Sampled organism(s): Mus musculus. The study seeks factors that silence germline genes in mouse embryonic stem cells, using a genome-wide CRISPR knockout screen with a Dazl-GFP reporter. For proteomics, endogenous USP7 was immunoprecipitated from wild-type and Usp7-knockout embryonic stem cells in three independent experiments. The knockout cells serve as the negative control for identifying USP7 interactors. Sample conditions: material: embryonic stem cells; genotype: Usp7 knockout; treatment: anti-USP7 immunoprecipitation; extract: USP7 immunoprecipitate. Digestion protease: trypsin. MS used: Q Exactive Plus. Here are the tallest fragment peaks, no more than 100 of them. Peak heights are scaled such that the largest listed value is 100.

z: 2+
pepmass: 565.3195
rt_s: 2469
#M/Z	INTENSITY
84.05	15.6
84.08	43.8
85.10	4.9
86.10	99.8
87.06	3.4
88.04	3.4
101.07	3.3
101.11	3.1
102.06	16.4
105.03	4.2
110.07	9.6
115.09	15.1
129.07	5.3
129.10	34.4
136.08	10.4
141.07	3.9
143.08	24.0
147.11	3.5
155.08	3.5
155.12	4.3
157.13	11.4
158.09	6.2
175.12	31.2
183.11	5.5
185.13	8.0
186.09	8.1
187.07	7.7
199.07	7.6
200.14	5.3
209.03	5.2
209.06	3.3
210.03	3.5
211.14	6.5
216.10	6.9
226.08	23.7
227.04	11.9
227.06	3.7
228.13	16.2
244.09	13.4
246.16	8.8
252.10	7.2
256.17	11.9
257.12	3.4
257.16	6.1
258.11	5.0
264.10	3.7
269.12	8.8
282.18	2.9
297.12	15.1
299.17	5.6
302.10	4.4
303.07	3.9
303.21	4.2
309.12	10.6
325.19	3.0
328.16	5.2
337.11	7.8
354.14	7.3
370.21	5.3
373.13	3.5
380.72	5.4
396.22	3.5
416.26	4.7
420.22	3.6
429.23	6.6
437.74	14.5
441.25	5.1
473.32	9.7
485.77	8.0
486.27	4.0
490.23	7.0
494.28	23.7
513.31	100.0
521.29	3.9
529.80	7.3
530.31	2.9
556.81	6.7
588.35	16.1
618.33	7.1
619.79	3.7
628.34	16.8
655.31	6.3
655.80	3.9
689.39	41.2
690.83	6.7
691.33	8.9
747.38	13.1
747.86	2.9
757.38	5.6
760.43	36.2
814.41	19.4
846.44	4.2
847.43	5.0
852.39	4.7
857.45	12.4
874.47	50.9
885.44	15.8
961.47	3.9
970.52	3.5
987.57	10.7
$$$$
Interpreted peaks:
immonium K-NH3: 84.08
immonium L/I: 86.10
immonium N: 87.06
immonium D: 88.04
immonium K: 101.11
a2: 115.09
b2: 143.08
int(AL-CO): 157.13
y1-NH3: 158.09
y1: 175.12
int(AL): 185.13
int(NA): 186.09
int(DA): 187.07
int(LN-CO): 200.14
int(LN): 228.13
b3: 256.17
int(ALN): 299.17
y2: 303.21
b4: 370.21
y7 2+: 380.72
y8-NH3 2+: 429.23
y8 2+: 437.74
b5: 441.25
y4: 473.32
y9-NH3 2+: 485.77
y9 2+: 494.28
y10-NH3 2+: 521.29
y10 2+: 529.80
precursor-NH3 2+: 556.81
y5: 588.35
y6: 689.39
y7: 760.43
y8-NH3: 857.45
y8: 874.47
y9: 987.57
Suggested sequence: AALNATDAVKR
Reliability: 99%
Mods: none
Calculated mass: 1128.6251 Da
Precursor error: -0.6 ppm
Bonds covered: 9 of 10
Protein match: Spindle and centriole-associated protein 1 (Spice1, Q8C804)
Residues: 252-262
Precursor neutral mass: 1128.624 Da
Residues the ladder does not order: A8-V9
Probably co-isolated: ENAGEDPGLAR [z=2] - b2 244.09, y2 246.16, y4 416.26, y5 513.31, y6 628.34, y7 757.38, y8 814.41, y9 885.44